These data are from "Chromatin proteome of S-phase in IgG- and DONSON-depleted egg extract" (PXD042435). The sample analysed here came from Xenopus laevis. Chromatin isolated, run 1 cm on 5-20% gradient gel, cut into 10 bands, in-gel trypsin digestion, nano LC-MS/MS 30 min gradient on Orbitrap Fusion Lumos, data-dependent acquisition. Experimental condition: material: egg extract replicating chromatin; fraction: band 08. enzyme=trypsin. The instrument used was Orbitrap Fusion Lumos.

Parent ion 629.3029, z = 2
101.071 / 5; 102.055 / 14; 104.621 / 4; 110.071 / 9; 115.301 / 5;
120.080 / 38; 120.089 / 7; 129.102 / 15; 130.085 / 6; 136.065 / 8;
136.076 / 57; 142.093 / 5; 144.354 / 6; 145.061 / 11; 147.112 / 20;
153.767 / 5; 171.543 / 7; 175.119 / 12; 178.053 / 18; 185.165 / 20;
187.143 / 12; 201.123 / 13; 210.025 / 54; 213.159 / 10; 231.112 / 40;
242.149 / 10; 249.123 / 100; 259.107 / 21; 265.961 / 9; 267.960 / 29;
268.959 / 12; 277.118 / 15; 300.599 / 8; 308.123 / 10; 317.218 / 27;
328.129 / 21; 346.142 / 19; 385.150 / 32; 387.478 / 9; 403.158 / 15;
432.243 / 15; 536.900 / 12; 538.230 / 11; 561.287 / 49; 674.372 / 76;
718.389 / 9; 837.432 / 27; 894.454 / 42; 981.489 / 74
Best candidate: EFSGYIEDGLK
Confidence: confident
Not ruled out: nothing close
Chemical formula: C57H84N12O20
Calculated mass: 1256.5925 Da
Backbone bonds with an ion: 8 of 10
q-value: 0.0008
Observed mass: 1256.591 Da
Residues the ladder does not order: E1-F2, G9-L10
Peak identities:
* 102.055 = a1
* 120.080 = imm F
* 129.102 = y1-H2O
* 130.085 = y1-NH3
* 136.076 = imm Y
* 145.061 = int(SG)
* 147.112 = y1
* 249.123 = a2
* 259.107 = b2-H2O
* 277.118 = b2
* 308.123 = int(SGY)
* 317.218 = y3
* 346.142 = b3-H2O
* 403.158 = b4-H2O
* 432.243 = y4
* 561.287 = y5
* 674.372 = y6
* 837.432 = y7
* 894.454 = y8
* 981.489 = y9